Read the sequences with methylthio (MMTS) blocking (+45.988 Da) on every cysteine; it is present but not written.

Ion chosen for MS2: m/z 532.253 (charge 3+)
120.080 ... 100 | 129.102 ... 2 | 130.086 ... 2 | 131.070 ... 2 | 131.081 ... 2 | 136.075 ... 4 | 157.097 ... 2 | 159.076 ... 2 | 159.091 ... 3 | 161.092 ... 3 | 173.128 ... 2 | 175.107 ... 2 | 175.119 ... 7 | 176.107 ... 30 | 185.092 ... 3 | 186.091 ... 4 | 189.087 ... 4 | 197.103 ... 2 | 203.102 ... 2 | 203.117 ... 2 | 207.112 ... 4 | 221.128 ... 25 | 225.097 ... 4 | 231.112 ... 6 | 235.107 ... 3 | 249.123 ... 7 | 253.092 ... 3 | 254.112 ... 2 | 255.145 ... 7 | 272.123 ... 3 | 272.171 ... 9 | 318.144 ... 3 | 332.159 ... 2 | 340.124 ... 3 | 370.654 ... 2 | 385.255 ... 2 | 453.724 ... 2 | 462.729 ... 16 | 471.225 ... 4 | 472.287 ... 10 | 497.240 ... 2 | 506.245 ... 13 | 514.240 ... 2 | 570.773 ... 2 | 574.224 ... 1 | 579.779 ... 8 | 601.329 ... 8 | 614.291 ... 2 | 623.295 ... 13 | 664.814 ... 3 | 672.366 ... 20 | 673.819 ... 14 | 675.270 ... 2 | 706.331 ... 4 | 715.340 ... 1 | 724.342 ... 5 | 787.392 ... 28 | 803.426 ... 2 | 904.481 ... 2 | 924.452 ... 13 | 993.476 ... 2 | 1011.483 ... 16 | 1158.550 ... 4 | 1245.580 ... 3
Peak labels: 175.119 [y1 +R], 272.171 [y2 +P], 385.255 [y3 +L], 472.287 [y4 +S], 601.329 [y5 +E], 672.366 [y6 +A], 787.392 [y7 +D], 924.452 [y8 +H], 462.729 [y8²⁺], 1011.483 [y9 +S], 506.245 [y9²⁺], 1158.550 [y10 +F], 579.779 [y10²⁺], 1245.580 [y11 +S], 623.295 [y11²⁺], 673.819 [y12²⁺ +T], 724.342 [y13²⁺ +T], 249.123 [b2 +FT], 255.145 [y2-NH3], 453.724 [y8-H2O²⁺], 993.476 [y9-H2O], 497.240 [y9-H2O²⁺], 570.773 [y10-H2O²⁺], 614.291 [y11-H2O²⁺], 664.814 [y12-H2O²⁺], 715.340 [y13-H2O²⁺], 231.112 [b2-H2O], 332.159 [b3-H2O], 221.128 [a2], 161.092 [internal TS-CO], 175.107 [internal TT-CO], 185.092 [internal TT-H2O], 189.087 [internal TS], 197.103 [internal SH-CO], 203.102 [internal TT], 207.112 [internal SF-CO], 225.097 [internal SH], 235.107 [internal SF], 253.092 [internal HD], 340.124 [internal SHD], 120.080 [imm F]
Match: FTTSFSHDAESLPR - almost certain, 99%
Calculated mass: 1593.7423 Da; Share of listed intensity explained: 82%; Backbone bonds with an ion: 13 of 13; Measured neutral mass: 1593.737 Da; Residues the ladder does not order: none

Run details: The sample was obtained from Marchantia polymorpha. Digestion protease: trypsin. The mass spectrometer used was Orbitrap Exploris 480, with HCD as the fragmentation method.